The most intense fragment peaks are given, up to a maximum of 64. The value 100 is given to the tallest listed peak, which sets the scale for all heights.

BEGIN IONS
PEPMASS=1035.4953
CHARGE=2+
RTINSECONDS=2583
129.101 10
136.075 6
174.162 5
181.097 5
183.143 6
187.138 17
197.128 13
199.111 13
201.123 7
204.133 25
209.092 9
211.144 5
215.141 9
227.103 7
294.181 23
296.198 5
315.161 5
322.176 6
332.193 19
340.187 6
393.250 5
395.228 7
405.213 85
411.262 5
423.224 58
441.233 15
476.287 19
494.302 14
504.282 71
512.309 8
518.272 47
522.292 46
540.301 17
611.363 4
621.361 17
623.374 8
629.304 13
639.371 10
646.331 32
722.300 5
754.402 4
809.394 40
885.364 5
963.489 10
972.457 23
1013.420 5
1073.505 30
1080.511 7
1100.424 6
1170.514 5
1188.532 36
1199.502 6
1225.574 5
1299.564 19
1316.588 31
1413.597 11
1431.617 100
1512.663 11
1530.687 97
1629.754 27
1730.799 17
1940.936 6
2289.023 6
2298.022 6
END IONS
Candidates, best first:
1. EPLTVVDQDTYYQWQGK | 99%
Mods: none | Molecular formula: C94H136N22O31 | Calculated mass: 2068.9742 Da | Mass error: +0.9 ppm | Explained intensity: 72% | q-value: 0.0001 | Precursor neutral mass: 2068.976 Da | Order taken from the database: G16-K17
Peak identities: 204.133 = y2; 332.193 = y3; 518.272 = y4; 646.331 = y5; 809.394 = y6; 972.457 = y7; 1073.505 = y8; 1188.532 = y9; 1316.588 = y10; 1431.617 = y11; 1530.687 = y12; 1629.754 = y13; 1730.799 = y14; 1940.936 = y16; 227.103 = b2; 340.187 = b3; 441.233 = b4; 540.301 = b5; 639.371 = b6; 754.402 = b7; 129.101 = y1-18; 629.304 = y5-17; 1170.514 = y9-18; 1299.564 = y10-17; 1413.597 = y11-18; 1512.663 = y12-18; 209.092 = b2-18; 322.176 = b3-18; 423.224 = b4-18; 522.292 = b5-18; 621.361 = b6-18; 1080.511 = b10-18; 199.111 = a2; 512.309 = a5; 197.128 = LT-18 internal; 201.123 = TV internal; 211.144 = PL internal; 215.141 = LT internal; 411.262 = PLTV internal; 136.075 = Y immonium

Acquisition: Digestion enzyme: trypsin.